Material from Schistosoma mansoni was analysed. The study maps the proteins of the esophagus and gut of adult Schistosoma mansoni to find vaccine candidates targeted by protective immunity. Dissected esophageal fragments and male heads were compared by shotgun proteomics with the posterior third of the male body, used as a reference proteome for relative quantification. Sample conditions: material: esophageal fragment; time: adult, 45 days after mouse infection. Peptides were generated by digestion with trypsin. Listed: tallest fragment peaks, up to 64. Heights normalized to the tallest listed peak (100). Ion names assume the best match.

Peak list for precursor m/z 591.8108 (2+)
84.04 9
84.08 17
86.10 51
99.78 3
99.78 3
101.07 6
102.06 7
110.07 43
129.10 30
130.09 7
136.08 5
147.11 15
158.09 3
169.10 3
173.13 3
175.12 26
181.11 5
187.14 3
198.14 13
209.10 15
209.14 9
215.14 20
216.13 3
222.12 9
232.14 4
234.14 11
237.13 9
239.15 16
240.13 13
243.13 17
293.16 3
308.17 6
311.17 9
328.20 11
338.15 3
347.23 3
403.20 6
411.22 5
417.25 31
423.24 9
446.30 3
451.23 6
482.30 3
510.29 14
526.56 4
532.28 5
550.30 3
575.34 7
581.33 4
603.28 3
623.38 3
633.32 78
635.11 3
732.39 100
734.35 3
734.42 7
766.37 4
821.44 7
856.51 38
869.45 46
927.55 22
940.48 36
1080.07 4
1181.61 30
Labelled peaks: 175.12 [y(1) +R] | 417.25 [y(3) +LE] | 532.28 [y(4) +D] | 633.32 [y(5) +T] | 732.39 [y(6) +V] | 869.45 [y(7) +H] | 940.48 [y(8) +A] | 243.13 [b(2) +LE] | 451.23 [b(4) +AH] | 550.30 [b(5) +V] | 766.37 [b(7) +TD] | 158.09 [y(1)-NH3] | 215.14 [a(2)] | 423.24 [a(4)] | 181.11 [internal-AH-CO] | 209.10 [internal-AH] | 209.14 [internal-HV-CO] | 237.13 [internal-HV] | 308.17 [internal-AHV] | 338.15 [internal-EAH] | 84.04 [immonium E-H2O] | 86.10 [immonium L/I] | 102.06 [immonium E] | 110.07 [immonium H]
Sequence: LEAHVTDLER
How sure: near certain
Other candidates: n/a
PTMs: none
Calculated monoisotopic mass: 1181.6041 Da
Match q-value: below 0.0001
Neutral mass: 1181.607 Da
Stretches of unproven order: L1-E2, L8-E9
Probably co-isolated: QKAPAIEVISK, 2+, precursor 592.36. Ions: 147.11 [y(1)] | 234.14 [y(2)] | 328.20 [b(3)] | 347.23 [y(3)] | 446.30 [y(4)] | 575.34 [y(5)] | 856.51 [y(8)] | 927.55 [y(9)]